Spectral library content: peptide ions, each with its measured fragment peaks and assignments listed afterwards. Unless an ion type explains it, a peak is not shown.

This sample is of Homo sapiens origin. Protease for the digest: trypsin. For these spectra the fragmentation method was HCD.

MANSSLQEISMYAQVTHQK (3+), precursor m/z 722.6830
- 110.072 <10> imm(H)
- 136.076 <100> imm(Y)
- 175.090 <83> a2
- 202.083 <13> internal-NS
- 203.086 <45> b2
- 258.109 <20> internal-QE
- 275.172 <12> y2
- 371.194 <10> internal-LQE
- 412.231 <32> y3
- 513.278 <44> y4
- 596.801 <9> y10^2+
- 612.346 <29> y5
- 740.405 <27> y6
- 773.375 <11> y13-NH3^2+
- 781.883 <23> y13^2+
- 811.446 <41> y7
- 881.939 <23> y15^2+
- 925.459 <12> y16^2+
- 925.964 <25> y16^2+ isotope
- 974.498 <42> y8
- 982.483 <28> y17^2+
- 1018.003 <12> y18^2+
- 1018.500 <21> y18^2+ isotope
- 1105.555 <25> y9
- 1174.541 <9> b11-H2O
- 1192.579 <81> y10
- 1305.666 <26> y11
Confidence: high, 99%

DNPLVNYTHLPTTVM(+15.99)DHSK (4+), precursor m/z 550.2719
- 110.072 <67> imm(H)
- 129.103 <21> y1-H2O
- 130.087 <24> y1-NH3
- 136.076 <36> imm(Y)
- 147.113 <46> y1
- 202.083 <47> a2
- 212.067 <47> b2-H2O
- 213.051 <54> b2-NH3
- 230.078 <99> b2
- 234.145 <21> y2
- 310.105 <20> b3-NH3
- 371.204 <42> y3
- 484.247 <12> y9-CH4SO^2+
- 486.231 <36> y4
- 493.003 <39> y17^4+
- 493.251 <28> y17^4+ isotope
- 507.238 <25> y9-H2O^2+
- 515.266 <38> internal-YTHL
- 516.246 <100> y9^2+
- 569.268 <21> y5-CH4SO
- 633.268 <88> y5
- 732.334 <25> y6
- 773.377 <15> y13^2+
- 830.400 <35> y14^2+
- 879.932 <38> y15^2+
- 934.426 <12> y8
- 967.485 <37> y9-CH4SO
- 1031.485 <98> y9
Confidence: high, 99%